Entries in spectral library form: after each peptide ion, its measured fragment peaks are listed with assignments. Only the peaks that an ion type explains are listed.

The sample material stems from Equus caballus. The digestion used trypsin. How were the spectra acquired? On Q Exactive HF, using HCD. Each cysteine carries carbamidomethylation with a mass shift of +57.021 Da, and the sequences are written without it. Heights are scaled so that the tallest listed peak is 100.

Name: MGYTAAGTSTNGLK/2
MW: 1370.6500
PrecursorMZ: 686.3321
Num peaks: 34
145.097 11 int(TA-CO)
147.113 17 y1
161.075 7 a2
173.093 13 int(TA)
189.069 40 b2
193.097 9 int(GY-CO)
221.092 7 int(GY)
237.124 18 int(YT-CO)
244.129 6 int(TAA)
247.108 13 int(YT-H2O)
265.118 22 int(YT)
304.129 28 int(GYT-H2O)
317.218 12 y3
322.140 22 int(GYT)
324.139 9 a3
352.132 41 b3
393.179 12 int(GYTA)
431.262 19 y4
435.170 17 b4-H2O
453.180 14 b4
496.226 8 a5
506.208 10 b5-H2O
524.219 7 b5
532.310 14 y5
577.249 8 b6-H2O
619.341 21 y6
720.387 20 y7
759.403 7 y8-H2O
777.409 92 y8
830.435 9 y9-H2O
831.424 15 y9-NH3
848.447 100 y9
919.483 57 y10
1020.529 40 y11
Confidence: 99%

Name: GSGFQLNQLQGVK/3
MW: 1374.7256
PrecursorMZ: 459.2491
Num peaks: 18
145.061 61 b2
147.113 85 y1
184.072 31 b3-H2O
303.204 93 y3
321.156 54 a4
333.156 36 int(GFQ)
349.155 25 b4
356.191 24 int(QLN)
413.249 61 y4-H2O
414.235 80 y4-NH3
431.262 100 y4
477.212 27 b5
544.345 94 y5
655.375 32 y6-NH3
672.404 62 y6
769.417 38 y7-NH3
786.451 43 y7
899.526 28 y8
Confidence: 99%

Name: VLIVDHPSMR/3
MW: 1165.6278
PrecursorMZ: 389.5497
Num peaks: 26
175.118 15 y1
185.165 95 a2
199.180 23 int(LI-CO)
213.160 31 b2
225.099 8 int(DH-CO)
227.175 8 int(LI)
235.119 18 int(HP)
245.625 4 y4²⁺
253.093 16 int(DH)
314.156 25 y5²⁺
352.163 9 int(VDH)
362.662 6 y6-H2O²⁺
371.667 22 y6²⁺
393.190 7 y3
412.199 9 y7-H2O²⁺
421.202 35 y7²⁺
465.246 5 int(IVDH)
468.745 4 y8-H2O²⁺
473.220 6 y4-NH3
477.744 43 y8²⁺
490.245 100 y4
534.289 13 y9²⁺
609.291 13 y5-H2O
627.305 46 y5
742.327 42 y6
841.401 28 y7
Confidence: 99%

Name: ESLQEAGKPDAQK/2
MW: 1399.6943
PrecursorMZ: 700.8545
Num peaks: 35
147.113 32 y1
189.087 7 a2
199.071 21 b2-H2O
217.082 27 b2
242.150 25 int(LQ)
258.108 13 int(QE)
258.145 7 y2-NH3
275.173 8 y2
312.156 34 b3-H2O
329.182 22 y3-NH3
330.167 10 b3
346.207 31 y3
440.214 30 b4-H2O
458.222 14 b4
527.269 17 y10-H2O²⁺
527.763 26 y10-NH3²⁺
536.276 22 y10²⁺
540.280 14 y5-H2O
558.289 100 y5
569.260 16 b5-H2O
570.250 8 b5-NH3
592.819 30 y11²⁺
636.336 21 y12²⁺
686.381 14 y6
691.848 53 precursor-H2O²⁺
743.410 69 y7
797.404 11 y8-NH3
814.440 87 y8
925.471 21 y9-H2O
943.486 90 y9
1037.489 8 b10-H2O
1054.524 29 y10-NH3
1055.514 21 b10
1071.549 30 y10
1184.623 9 y11
Confidence: 99%

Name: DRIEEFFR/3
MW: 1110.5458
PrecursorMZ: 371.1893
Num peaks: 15
120.081 99 Imm-F
175.119 50 y1
255.110 52 b2-NH3
272.135 63 b2
305.162 16 y2-NH3
322.187 100 y2
357.225 18 a3
385.219 41 b3
469.256 77 y3
486.268 18 a4
514.260 53 b4
580.286 17 y4-H2O
598.297 31 y4
615.311 12 a5
643.308 32 b5
Confidence: 99%

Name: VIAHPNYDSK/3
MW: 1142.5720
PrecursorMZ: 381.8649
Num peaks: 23
129.102 28 y1-H2O
130.086 11 y1-NH3
136.076 7 Imm-Y
147.113 15 y1
185.165 45 a2
213.161 5 b2
216.135 11 y2-H2O
234.145 58 y2
322.188 32 int(IAH)
349.170 5 y3
362.168 6 y6²⁺
375.167 5 int(PNY)
430.696 17 y7²⁺
466.215 10 y8²⁺
490.192 32 int(PNYD)
512.234 11 y4
522.756 10 y9²⁺
523.261 13 y9²⁺ isotope
577.223 6 int(PNYDS)
609.247 11 y5-NH3
626.279 8 y5
705.321 5 y6-H2O
723.331 100 y6
Confidence: 99%